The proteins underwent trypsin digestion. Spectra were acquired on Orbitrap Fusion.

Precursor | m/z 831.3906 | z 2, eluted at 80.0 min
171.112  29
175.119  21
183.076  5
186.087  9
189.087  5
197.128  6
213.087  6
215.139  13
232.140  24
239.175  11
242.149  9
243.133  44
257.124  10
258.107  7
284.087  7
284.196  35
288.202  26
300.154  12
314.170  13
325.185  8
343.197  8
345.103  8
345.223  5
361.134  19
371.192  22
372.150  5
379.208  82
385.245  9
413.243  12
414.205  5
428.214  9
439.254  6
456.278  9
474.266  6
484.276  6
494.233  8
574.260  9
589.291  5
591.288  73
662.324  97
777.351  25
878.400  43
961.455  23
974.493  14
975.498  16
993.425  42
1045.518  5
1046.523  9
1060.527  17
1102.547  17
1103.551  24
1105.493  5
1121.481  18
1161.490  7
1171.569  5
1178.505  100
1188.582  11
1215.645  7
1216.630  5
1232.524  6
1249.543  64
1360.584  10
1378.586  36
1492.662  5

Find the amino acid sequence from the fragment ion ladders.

The precursor m/z of 831.3906 at charge 2+ translates to a neutral mass of 1660.767 Da.

y-ion ladder, read starting at the C-terminus, from H2O plus a proton (19.018):
y1 175.119: +156.101 = R
y2 232.140: +57.021 = G
y3 379.208: +147.068 = F
y4 494.233: +115.025 = D
y5 591.288: +97.055 = P
y6 662.324: +71.036 = A
y7 777.351: +115.027 = D
y8 878.400: +101.049 = T
y9 993.425: +115.025 = D
y10 1121.481: +128.056 = Q
y11 1178.505: +57.024 = G
y12 1249.543: +71.038 = A
y13 1378.586: +129.043 = E
How far from the last y ion to MH+? 283.19 = a gap, left open

Reading the b ions from the N-terminus, with a proton (1.007) as the start:
b2 171.112: +170.105 = a mass that would fit A + V, or G + L/I
b3 284.196: +113.084 = L/I
b4 413.243: +129.047 = E
b5 484.276: +71.033 = A

These singly charged ions give only part of the sequence: <170.105>LEAGQDTDAPDFGR. Read L as L or I.

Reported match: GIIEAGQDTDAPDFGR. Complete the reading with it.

The gap of 170.105 is GI, calculated 170.106.
Total: 1660.769 Da calculated, 1660.767 Da from the precursor.

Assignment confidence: very high
Matched peaks: b2 (171.112), y1 (175.119), internal GQ (186.087), internal PD (213.087), internal IE-CO (215.139), y2 (232.140), internal IE (243.133), internal AGQ (257.124), internal EAG (258.107), b3 (284.196), internal IEA (314.170), internal IEAG (371.192), internal AGQD (372.150), y3 (379.208), a4 (385.245), b4 (413.243), a5 (456.278), b5 (484.276), y4 (494.233), y5-NH3 (574.260), y5 (591.288), y6 (662.324), y7 (777.351), y8 (878.400), y9 (993.425), y10 (1121.481), y11 (1178.505), y12-NH3 (1232.524), y12 (1249.543), y13-H2O (1360.584), y13 (1378.586)
Probable second peptide in the scan: TSGDIQVEGSVEGDIR [z=2] - b2 (189.087), y2 (288.202), b4 (361.134), y5 (589.291), y9 (961.455), y10 (1060.527), y11 (1188.582)